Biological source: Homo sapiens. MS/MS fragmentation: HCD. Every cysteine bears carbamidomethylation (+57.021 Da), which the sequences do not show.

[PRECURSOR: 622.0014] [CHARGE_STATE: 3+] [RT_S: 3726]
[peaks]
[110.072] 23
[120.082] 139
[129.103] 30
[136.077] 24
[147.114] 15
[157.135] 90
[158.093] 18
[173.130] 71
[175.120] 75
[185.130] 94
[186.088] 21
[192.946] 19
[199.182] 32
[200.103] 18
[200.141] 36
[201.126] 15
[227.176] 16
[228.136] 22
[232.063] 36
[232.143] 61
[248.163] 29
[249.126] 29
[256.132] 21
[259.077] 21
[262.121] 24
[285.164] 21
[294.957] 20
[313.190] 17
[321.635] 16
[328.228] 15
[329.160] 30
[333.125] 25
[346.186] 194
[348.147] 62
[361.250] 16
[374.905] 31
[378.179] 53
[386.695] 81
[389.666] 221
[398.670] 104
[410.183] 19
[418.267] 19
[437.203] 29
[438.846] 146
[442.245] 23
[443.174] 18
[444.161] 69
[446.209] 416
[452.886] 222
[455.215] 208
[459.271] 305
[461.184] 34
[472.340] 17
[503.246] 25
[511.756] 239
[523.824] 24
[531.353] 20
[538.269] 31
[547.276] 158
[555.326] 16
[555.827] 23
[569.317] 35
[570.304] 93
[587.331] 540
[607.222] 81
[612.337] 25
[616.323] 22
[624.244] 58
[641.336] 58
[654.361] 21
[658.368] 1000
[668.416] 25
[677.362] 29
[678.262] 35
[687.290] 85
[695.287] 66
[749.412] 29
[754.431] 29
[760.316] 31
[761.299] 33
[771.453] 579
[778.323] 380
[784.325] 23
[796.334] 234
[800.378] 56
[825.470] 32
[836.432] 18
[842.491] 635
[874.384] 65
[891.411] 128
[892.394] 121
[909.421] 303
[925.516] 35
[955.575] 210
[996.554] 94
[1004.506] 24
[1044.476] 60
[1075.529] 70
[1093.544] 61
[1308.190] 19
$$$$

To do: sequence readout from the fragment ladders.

The precursor at m/z 622.0014, charge 3+, has a neutral mass of 1862.982 Da.

Beginning at water plus a proton (19.018), read the y ions from the C-terminus:
y1 175.120: +156.102 = R
y2 232.143: +57.023 = G
y3 346.186: +114.043 = N
y4 459.271: +113.085 = L/I
y5 587.331: +128.060 = Q
y6 658.368: +71.037 = A
y7 771.453: +113.085 = L/I
y8 842.491: +71.038 = A
y9 955.575: +113.084 = L/I
Subtracting the last y ion from MH+: 908.41 = a gap of unknown composition

b series | from N-terminus | start H+ (1.007):
b? 333.125: +332.118 = a gap of unknown composition
b? 461.184: +128.059 = Q
b? 624.244: +163.060 = Y
b? 695.287: +71.043 = A
b? 796.334: +101.047 = T
b? 909.421: +113.087 = L/I
b? 1093.544: +184.123 = a gap that could be A + L/I

So far the sequence reads [gap 332.118]QYATLLALAQLNGR, with masses in place of the unread parts. Read L as L or I.

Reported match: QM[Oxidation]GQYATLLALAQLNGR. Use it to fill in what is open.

QM[Oxidation]G weighs 332.115, for the gap of 332.118.
The whole peptide comes to 1862.967 Da, against 1862.982 measured.

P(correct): 0.99
Fragment ions:
ion	m/z
y1+	175.120
y2+	232.143
y3+	346.186
y4+	459.271
y5+	587.331
y6+	658.368
y7+	771.453
y8+	842.491
y9+	955.575
b3+	333.125
b4+	461.184
b5+	624.244
b6+	695.287
b7+	796.334
b8+	909.421
b10+	1093.544
y1-NH3+	158.093
y3-NH3+	329.160
y4-NH3+	442.245
y5-NH3+	570.304
y6-NH3+	641.336
y7-NH3+	754.431
y8-NH3+	825.470
b2-NH3+	259.077
b4-H2O+	443.174
b4-NH3+	444.161
b5-NH3+	607.222
b6-NH3+	678.262
b7-H2O+	778.323
b8-H2O+	891.411
b8-NH3+	892.394
b10-H2O+	1075.529
precursor-NH3+++	616.323
internal-LA-CO	157.135
internal-LA	185.130
internal-GQ	186.088
internal-LL-CO	199.182
internal-AQ	200.103
internal-LN-CO	200.141
internal-LL	227.176
internal-LN	228.136
internal-LAQ	313.190
internal-TLL	328.228
Imm-Y	136.077